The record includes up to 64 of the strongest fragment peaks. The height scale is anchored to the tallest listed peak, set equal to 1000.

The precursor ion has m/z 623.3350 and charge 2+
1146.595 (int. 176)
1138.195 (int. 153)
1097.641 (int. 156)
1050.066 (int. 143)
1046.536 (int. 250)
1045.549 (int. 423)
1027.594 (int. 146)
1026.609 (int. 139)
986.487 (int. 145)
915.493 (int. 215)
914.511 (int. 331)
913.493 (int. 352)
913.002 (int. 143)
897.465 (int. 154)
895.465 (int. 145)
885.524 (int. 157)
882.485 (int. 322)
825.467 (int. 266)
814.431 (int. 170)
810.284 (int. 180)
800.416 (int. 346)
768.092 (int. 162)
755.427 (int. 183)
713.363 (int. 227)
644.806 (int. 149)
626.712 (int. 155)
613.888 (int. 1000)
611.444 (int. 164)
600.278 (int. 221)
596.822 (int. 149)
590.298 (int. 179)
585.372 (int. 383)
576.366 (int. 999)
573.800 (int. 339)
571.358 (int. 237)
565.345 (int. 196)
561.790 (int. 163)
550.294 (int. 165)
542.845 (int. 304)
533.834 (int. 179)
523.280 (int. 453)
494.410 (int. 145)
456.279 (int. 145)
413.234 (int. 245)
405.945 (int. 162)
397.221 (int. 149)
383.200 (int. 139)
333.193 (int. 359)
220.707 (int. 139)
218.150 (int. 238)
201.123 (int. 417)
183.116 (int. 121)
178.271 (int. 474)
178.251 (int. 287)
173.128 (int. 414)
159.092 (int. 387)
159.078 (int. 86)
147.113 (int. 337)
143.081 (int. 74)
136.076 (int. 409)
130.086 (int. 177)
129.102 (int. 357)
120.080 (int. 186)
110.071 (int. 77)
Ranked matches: {"VTYGHELIWK": 0.99}
Formula: C60H88N14O15
Monoisotopic mass: 1244.6554 Da
Intensity explained: 36%
Bond coverage: 6 of 9
Measured neutral mass: 1244.655 Da
Order not shown by the fragments: H5-I8
Fragment ions: 523.280 is y8++; 1045.549 is y8; 201.123 is b2; 173.128 is a2; 136.076 is Y immonium; 159.092 is W immonium; 333.193 is y2; 129.102 is y1-H2O; 913.493 is b8; 573.800 is y9++; 147.113 is y1; 882.485 is y7; 825.467 is y6; 413.234 is y6++; 130.086 is y1-NH3; 1146.595 is y9; 895.465 is b8-H2O; 183.116 is b2-H2O; 110.071 is H immonium

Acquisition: Biological source: Homo sapiens. The study profiles HLA class I and class II (HLA-DR) ligandomes of primary acute myeloid leukemia tumor samples and two AML cell lines to look for endogenous neoantigens from recurrent shared mutations such as NPM1. Thirteen patient PBMC samples were each measured three times with complementary acquisition methods on an Orbitrap Elite, and the cell lines were measured on a Fusion Lumos. Recorded for this sample: clinical group: acute myeloid leukemia; extract: HLA-bound peptides (immunoprecipitation). There was no protease digestion in this experiment. These are HCD spectra.